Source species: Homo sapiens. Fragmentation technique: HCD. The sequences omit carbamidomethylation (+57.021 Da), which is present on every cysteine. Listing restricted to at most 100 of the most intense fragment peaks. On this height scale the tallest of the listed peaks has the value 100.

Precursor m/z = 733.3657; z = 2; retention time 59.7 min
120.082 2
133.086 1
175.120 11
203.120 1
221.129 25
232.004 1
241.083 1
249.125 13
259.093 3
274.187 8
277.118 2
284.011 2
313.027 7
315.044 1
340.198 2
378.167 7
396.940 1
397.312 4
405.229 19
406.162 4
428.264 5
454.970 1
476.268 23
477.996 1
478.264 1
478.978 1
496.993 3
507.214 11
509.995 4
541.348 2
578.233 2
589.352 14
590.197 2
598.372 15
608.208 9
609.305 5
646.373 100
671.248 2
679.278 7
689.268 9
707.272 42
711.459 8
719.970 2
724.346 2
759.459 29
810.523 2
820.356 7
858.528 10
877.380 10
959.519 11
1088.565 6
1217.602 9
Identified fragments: {"y1": 175.120, "y2": 274.187, "y3": 405.229, "y4": 476.268, "y5": 589.352, "y6": 646.373, "y7": 759.459, "y8": 858.528, "b4": 608.208, "b5": 707.272, "b6": 820.356, "b7": 877.380, "b4-H2O": 590.197, "b5-H2O": 689.268, "a5": 679.278, "internal EE-H2O": 241.083, "internal EE": 259.093, "Imm-F": 120.082}
What it could be:
#1 (ac)-FEECVLGLAMVR: 99%
Molecular formula: C64H104N16O19S2
Theoretical neutral mass: 1464.7105 Da
Mass error: +4.3 ppm
Backbone bonds with an ion: 8 of 11
From protein: Pre-mRNA-processing factor 39 (PRPF39, Q86UA1)
Protein positions: 447-458
Species: Homo sapiens
Residues the ladder does not order: F1-C4